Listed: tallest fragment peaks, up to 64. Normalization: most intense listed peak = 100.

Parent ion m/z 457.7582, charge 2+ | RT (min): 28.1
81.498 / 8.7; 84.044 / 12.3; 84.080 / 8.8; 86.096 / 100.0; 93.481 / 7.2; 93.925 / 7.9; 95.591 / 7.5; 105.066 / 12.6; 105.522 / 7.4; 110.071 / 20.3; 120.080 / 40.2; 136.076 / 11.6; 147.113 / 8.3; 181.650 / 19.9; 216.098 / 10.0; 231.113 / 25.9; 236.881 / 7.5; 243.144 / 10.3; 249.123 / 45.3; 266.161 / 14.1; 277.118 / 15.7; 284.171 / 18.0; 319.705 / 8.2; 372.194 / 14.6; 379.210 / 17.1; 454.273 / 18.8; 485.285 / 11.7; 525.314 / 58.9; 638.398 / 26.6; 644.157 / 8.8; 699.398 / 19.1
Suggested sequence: EFIAGLHK
Confidence: 0.99
Molecular formula: C43H67N11O11
Monoisotopic mass: 913.5022 Da
Precursor mass error: -0.3 ppm
Explained intensity: 71%
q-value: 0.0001
Residues whose order the peaks leave open: E1-F2, G5-L6
Peak assignments:
81.498 / 8.7 (n/a); 84.044 / 12.3 (imm E-H2O); 84.080 / 8.8 (imm K-NH3); 86.096 / 100.0 (imm L/I); 93.481 / 7.2 (n/a); 93.925 / 7.9 (n/a); 95.591 / 7.5 (n/a); 105.066 / 12.6 (n/a); 105.522 / 7.4 (n/a); 110.071 / 20.3 (imm H); 120.080 / 40.2 (imm F); 136.076 / 11.6 (n/a); 147.113 / 8.3 (y1); 181.650 / 19.9 (n/a); 216.098 / 10.0 (n/a); 231.113 / 25.9 (n/a); 236.881 / 7.5 (n/a); 243.144 / 10.3 (n/a); 249.123 / 45.3 (a2); 266.161 / 14.1 (y2-H2O); 277.118 / 15.7 (b2); 284.171 / 18.0 (y2); 319.705 / 8.2 (y6²⁺); 372.194 / 14.6 (b3-H2O); 379.210 / 17.1 (int AGLH); 454.273 / 18.8 (y4); 485.285 / 11.7 (n/a); 525.314 / 58.9 (y5); 638.398 / 26.6 (y6); 644.157 / 8.8 (n/a); 699.398 / 19.1 (n/a)

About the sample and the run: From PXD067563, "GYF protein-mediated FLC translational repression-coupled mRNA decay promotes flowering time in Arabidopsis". Material from Arabidopsis thaliana was analysed. Conditions of this sample: material: seedlings; time: 1 week old; genotype: wild type; treatment: GFP-Trap pull-down; extract: GFP-Trap immunoprecipitate, on-bead digest. Digestion of the proteins employed trypsin. Measured on Orbitrap Eclipse (HCD).